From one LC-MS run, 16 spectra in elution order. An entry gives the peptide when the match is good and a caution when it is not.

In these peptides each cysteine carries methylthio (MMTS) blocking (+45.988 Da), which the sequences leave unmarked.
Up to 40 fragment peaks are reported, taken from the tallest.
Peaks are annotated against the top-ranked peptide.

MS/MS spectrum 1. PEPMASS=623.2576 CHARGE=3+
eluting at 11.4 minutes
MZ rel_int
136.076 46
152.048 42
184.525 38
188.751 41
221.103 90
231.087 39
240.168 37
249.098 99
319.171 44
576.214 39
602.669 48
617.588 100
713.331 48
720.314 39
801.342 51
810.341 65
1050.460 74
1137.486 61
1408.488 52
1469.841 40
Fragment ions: no assignments
Top candidate: unknown

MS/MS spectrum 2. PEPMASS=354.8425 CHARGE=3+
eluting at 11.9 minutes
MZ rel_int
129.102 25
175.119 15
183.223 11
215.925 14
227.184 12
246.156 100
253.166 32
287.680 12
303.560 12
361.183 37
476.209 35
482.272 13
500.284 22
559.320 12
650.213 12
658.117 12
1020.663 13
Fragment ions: 175.119 y1+; 246.156 y2+; 253.166 b2-NH3+; 361.183 y3+; 476.209 y4+; 482.272 b4-H2O+; 500.284 b4+
Top candidate: LRETSDDAR, fairly high, 95%
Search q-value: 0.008

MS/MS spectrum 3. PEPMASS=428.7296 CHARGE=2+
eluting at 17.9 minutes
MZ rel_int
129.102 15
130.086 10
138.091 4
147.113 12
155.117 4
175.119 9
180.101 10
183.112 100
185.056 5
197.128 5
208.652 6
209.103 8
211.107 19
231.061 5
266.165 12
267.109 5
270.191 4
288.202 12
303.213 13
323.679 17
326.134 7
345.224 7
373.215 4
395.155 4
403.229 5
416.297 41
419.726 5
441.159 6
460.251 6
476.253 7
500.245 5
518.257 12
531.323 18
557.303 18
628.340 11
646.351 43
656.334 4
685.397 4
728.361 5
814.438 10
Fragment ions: 175.119 y1+; 183.112 a2+; 211.107 b2+; 231.061 int. DD; 266.165 y4++; 303.213 y2+; 323.679 y5++; 326.134 b3+; 373.215 y6++; 416.297 y3+; 419.726 parent-H2O++; 441.159 b4+; 531.323 y4+; 628.340 y5-H2O+; 646.351 y5+
Top candidate: (pyro)-QVDDLKR, fairly high, 95%
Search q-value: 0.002
Likely co-fragmented peptide: LM(ox)AHEKPDVAR [z=3] - 345.224 y3+; 460.251 y4+; 557.303 y5+; 685.397 y6+; 814.438 y7+

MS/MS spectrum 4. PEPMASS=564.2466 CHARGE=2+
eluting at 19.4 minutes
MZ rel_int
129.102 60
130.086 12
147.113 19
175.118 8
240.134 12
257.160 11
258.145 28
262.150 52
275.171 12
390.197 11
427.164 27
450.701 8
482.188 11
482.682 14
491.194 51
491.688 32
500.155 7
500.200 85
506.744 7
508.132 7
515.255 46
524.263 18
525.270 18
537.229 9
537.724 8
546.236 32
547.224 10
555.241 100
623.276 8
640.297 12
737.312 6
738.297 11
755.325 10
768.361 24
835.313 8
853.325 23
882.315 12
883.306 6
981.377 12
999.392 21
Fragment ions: no assignments
Top candidate: unidentified

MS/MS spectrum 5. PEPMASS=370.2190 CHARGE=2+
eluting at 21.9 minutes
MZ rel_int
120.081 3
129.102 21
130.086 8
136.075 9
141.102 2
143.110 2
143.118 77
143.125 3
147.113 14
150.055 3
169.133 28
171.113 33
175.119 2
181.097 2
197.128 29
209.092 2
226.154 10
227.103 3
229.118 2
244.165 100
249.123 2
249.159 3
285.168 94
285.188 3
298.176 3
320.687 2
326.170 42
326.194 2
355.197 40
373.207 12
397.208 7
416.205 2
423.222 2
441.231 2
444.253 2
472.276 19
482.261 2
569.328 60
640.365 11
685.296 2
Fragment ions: 129.102 y1-H2O+; 130.086 y1-NH3+; 143.118 a2+; 147.113 y1+; 169.133 int. PV-CO; 171.113 b2+; 197.128 int. PV; 209.092 int. EP-H2O; 226.154 y2-H2O+; 227.103 int. EP; 229.118 int. VE; 244.165 y2+; 285.168 y5++; 320.687 y6++; 326.170 int. PVE; 355.197 y3-H2O+; 373.207 y3+; 397.208 int. APVE; 423.222 int. PVEP; 472.276 y4+; 569.328 y5+; 640.365 y6+
Top candidate: VAPVEPK, high, 98%
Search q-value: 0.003
Organism: Marchantia polymorpha

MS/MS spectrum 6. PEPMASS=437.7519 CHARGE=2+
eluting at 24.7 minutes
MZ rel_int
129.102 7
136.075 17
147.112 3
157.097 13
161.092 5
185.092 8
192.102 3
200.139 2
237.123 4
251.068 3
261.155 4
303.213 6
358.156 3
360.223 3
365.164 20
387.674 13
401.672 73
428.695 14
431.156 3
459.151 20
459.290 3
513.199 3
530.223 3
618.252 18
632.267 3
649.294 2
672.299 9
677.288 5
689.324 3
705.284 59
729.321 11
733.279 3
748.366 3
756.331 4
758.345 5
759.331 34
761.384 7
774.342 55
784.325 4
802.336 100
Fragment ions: 129.102 y1-H2O+; 147.112 y1+; 161.092 a2+; 261.155 y2+; 360.223 y3+; 459.290 y4+
Top candidate: TSNIVVNK, medium, 70%

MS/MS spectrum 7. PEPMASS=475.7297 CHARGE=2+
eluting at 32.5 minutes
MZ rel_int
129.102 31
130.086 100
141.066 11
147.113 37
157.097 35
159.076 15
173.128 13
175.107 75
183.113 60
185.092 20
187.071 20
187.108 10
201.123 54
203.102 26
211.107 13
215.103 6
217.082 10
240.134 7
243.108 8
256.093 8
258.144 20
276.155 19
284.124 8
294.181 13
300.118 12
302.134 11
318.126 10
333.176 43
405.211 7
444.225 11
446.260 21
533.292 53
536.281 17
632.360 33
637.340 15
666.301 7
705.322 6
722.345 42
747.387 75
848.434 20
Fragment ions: 129.102 y1-H2O+; 130.086 y1-NH3+; 147.113 y1+; 201.123 a2+; 211.107 b2-H2O+; 258.144 a3+; 294.181 y2+; 405.211 y3-NH3+; 536.281 y4+; 705.322 y6-NH3+; 722.345 y6+
Top candidate: EVGENQFK, fairly high, 85%
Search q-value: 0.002
Likely co-fragmented peptide: TTDVSLGEK [z=2] - 203.102 b2+; 276.155 y2+; 333.176 y3+; 446.260 y4+; 533.292 y5+; 632.360 y6+; 747.387 y7+; 848.434 y8+

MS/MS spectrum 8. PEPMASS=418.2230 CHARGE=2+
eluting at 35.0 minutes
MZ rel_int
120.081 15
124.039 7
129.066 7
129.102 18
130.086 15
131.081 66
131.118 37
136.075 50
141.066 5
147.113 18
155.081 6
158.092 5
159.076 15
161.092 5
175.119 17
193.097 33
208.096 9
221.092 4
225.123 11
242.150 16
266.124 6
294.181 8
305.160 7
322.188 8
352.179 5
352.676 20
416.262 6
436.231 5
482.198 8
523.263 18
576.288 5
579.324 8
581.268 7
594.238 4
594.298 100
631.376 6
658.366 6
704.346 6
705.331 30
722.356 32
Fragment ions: 120.081 immonium F; 131.081 int. AS-CO; 141.066 int. AS-H2O; 158.092 y1-NH3+; 159.076 int. AS; 175.119 y1+; 225.123 b2-NH3+; 242.150 b2+; 305.160 y2-NH3+; 322.188 y2+; 352.676 y6-H2O++; 436.231 y3+; 523.263 y4+; 576.288 y5-H2O+; 594.298 y5+; 704.346 y6-H2O+; 705.331 y6-NH3+; 722.356 y6+
Top candidate: LQASNFR, high, 99%
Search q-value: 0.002
Organism: Marchantia polymorpha

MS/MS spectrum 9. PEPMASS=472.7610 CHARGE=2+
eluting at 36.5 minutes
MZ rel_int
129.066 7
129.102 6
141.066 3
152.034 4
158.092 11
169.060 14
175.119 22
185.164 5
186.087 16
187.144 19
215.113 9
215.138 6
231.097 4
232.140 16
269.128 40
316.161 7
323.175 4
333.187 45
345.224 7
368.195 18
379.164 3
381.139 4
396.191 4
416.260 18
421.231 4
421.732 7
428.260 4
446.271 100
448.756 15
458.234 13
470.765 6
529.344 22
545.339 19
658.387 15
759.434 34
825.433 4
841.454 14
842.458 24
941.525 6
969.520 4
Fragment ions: 158.092 a2+; 169.060 b2-NH3+; 175.119 y1+; 186.087 b2+; 345.224 y3+; 416.260 y4+; 529.344 y5+; 658.387 y6+; 759.434 y7+
Top candidate: GQTELAAVR, high, 98%
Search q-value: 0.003
Organism: Marchantia polymorpha

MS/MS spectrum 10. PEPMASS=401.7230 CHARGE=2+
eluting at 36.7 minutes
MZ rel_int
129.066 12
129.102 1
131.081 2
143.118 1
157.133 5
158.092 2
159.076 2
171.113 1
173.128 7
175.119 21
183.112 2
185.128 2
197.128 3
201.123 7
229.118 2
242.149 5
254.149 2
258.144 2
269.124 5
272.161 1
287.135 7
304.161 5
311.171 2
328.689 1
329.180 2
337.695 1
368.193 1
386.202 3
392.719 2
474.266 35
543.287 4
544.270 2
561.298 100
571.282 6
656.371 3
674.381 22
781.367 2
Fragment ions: 129.066 b2+; 131.081 int. SA-CO; 143.118 int. AV-CO; 157.133 int. AL-CO; 158.092 y1-NH3+; 159.076 int. SA; 171.113 int. AV; 173.128 int. LS-CO; 175.119 y1+; 183.112 int. LS-H2O; 185.128 int. AL; 201.123 int. LS; 229.118 int. VE; 242.149 b3+; 254.149 int. ALS-H2O; 258.144 int. SAV; 272.161 int. ALS; 287.135 y2-NH3+; 304.161 y2+; 311.171 b4-H2O+; 328.689 y6-H2O++; 329.180 b4+; 337.695 y6++; 386.202 y3-NH3+; 392.719 parent-H2O++; 474.266 y4+; 543.287 y5-H2O+; 544.270 y5-NH3+; 561.298 y5+; 656.371 y6-H2O+; 674.381 y6+
Top candidate: GALSAVER, fairly high, 90%
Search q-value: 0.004
Organism: Marchantia polymorpha

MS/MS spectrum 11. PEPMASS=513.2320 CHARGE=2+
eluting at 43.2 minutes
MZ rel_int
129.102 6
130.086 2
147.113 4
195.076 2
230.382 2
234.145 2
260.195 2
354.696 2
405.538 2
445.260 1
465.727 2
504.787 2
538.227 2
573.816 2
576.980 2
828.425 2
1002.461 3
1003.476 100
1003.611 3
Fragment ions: no assignments
Top candidate: none found

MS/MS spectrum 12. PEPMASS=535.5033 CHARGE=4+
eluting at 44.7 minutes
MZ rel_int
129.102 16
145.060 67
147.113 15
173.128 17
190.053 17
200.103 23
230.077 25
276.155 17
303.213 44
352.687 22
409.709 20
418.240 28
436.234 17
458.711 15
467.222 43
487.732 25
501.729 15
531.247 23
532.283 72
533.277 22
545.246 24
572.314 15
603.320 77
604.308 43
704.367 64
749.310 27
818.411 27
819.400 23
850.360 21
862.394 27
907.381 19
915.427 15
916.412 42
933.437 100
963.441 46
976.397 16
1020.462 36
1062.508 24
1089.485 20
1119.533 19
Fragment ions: no assignments
Top candidate: no confident match

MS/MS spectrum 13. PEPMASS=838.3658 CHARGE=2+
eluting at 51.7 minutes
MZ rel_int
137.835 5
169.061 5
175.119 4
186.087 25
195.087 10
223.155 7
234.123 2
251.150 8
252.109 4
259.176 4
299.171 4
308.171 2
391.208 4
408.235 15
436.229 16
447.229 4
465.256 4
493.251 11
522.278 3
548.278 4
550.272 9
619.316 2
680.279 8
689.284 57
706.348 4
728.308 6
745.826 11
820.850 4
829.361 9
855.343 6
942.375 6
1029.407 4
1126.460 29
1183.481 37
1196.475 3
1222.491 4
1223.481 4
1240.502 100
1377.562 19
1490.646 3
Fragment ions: no assignments
Top candidate: unknown

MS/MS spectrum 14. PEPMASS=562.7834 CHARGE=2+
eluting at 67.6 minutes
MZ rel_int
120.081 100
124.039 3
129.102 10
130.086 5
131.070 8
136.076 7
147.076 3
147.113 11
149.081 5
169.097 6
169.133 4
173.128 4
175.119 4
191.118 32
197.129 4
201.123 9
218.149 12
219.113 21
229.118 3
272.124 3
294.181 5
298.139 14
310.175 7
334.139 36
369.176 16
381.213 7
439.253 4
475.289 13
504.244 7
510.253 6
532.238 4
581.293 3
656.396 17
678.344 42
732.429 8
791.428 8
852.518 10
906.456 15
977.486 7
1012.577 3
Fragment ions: 120.081 immonium F; 175.119 y1+; 191.118 a2+; 201.123 int. DL-CO; 219.113 b2+; 229.118 int. DL; 334.139 b3+; 678.344 y5+; 791.428 y6+; 906.456 y7+; 977.486 y8+
Top candidate: FADLQICLR, medium, 75%

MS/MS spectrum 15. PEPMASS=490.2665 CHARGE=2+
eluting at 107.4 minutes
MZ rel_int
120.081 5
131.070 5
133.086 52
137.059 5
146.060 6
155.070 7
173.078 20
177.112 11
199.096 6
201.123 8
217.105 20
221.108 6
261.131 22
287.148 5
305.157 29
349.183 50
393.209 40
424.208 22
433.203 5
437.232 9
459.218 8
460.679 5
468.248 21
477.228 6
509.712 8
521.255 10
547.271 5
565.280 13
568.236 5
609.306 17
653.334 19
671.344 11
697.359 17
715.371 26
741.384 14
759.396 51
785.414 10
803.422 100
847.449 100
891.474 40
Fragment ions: no assignments
Top candidate: not identified

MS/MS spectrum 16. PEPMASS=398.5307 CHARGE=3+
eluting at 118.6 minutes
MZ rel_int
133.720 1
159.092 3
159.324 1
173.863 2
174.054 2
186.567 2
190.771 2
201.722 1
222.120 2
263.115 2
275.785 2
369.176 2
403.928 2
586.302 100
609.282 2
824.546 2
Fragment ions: no assignments
Top candidate: unassigned

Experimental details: The sample analysed here came from Marchantia polymorpha. Digested with trypsin. Instrument: Orbitrap Exploris 480, HCD.